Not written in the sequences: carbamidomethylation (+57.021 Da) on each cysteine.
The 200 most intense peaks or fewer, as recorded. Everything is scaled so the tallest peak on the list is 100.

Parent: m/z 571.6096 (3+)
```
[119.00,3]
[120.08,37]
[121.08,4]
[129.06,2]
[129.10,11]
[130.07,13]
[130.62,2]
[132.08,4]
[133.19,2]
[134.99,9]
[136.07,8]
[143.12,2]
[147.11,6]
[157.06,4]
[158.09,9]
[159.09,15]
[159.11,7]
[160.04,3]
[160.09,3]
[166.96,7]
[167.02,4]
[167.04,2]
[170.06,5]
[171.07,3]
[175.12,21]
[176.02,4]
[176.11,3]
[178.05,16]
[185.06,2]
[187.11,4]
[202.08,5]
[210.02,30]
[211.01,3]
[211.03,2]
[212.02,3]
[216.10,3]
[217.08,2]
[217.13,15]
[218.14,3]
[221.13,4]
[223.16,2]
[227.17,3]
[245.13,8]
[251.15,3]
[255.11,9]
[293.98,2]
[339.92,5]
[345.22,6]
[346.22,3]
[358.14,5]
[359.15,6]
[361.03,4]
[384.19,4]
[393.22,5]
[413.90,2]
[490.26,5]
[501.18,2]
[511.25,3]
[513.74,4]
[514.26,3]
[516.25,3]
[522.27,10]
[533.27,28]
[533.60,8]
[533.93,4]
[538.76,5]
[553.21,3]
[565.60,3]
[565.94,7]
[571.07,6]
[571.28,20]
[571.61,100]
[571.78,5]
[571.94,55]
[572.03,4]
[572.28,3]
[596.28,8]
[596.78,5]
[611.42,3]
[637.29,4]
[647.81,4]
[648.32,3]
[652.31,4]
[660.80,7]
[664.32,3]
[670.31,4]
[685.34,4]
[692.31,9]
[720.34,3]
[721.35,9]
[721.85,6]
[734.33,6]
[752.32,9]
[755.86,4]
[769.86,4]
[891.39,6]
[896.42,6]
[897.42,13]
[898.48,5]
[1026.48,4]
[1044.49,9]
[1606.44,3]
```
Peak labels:
120.08,immonium F
121.08,immonium F iso1
158.09,y1-NH3
159.09,immonium W
175.12,y1
255.11,b2-NH3
393.22,y3
511.25,y8²⁺
522.27,y4
533.27,y12³⁺
533.60,y12³⁺ iso1
533.93,y12³⁺ iso2
538.76,b8²⁺
565.60,precursor-H2O³⁺
565.94,precursor-NH3³⁺
571.61,precursor³⁺
571.94,precursor³⁺ iso1
572.28,precursor³⁺ iso2
596.28,b9²⁺
596.78,b9²⁺ iso1
637.29,y5
647.81,y10²⁺
660.80,b10²⁺
664.32,a5
692.31,b5
721.35,y11²⁺
721.85,y11²⁺ iso1
734.33,b11²⁺
752.32,y6
769.86,b12²⁺
891.39,y7-NH3
Hits: {"DRFSWLRDDEFAR": "99%"}
PTMs: none; Formula: C76H109N23O23; Mass error: +0.2 ppm; Share of listed intensity explained: 52%; Backbone bonds with an ion: 10 of 12; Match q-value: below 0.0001; Precursor neutral mass: 1711.807 Da

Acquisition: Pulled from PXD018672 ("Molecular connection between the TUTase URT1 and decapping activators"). Species of origin: Arabidopsis thaliana. Cleaved with trypsin.